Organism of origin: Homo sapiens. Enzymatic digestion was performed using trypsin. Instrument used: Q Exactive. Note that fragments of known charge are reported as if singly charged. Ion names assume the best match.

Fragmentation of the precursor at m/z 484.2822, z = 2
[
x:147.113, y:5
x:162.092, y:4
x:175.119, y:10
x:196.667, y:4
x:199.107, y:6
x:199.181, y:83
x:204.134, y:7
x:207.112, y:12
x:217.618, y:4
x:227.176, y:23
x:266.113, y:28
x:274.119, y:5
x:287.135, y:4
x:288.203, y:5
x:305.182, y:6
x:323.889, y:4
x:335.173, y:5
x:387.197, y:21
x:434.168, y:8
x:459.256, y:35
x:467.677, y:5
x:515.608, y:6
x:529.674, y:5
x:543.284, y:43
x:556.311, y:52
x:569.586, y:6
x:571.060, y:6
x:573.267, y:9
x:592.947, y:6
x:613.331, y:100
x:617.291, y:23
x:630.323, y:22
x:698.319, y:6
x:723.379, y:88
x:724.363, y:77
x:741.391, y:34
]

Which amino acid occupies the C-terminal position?
K = lysine.

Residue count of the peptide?
The peptide has 10 residues.

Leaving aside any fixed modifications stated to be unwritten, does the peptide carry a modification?
No.

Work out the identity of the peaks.
- y1+, 147.11
- y2+, 204.13
- y3+, 305.18
- y5+, 459.26
- y6+, 556.31
- y7+, 613.33
- y8+, 741.39
- b2+, 227.18
- y8-H2O+, 723.38
- y8-NH3+, 724.36
- a2+, 199.18

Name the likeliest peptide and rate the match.
LIQGPPGTGK
Conf.: 98%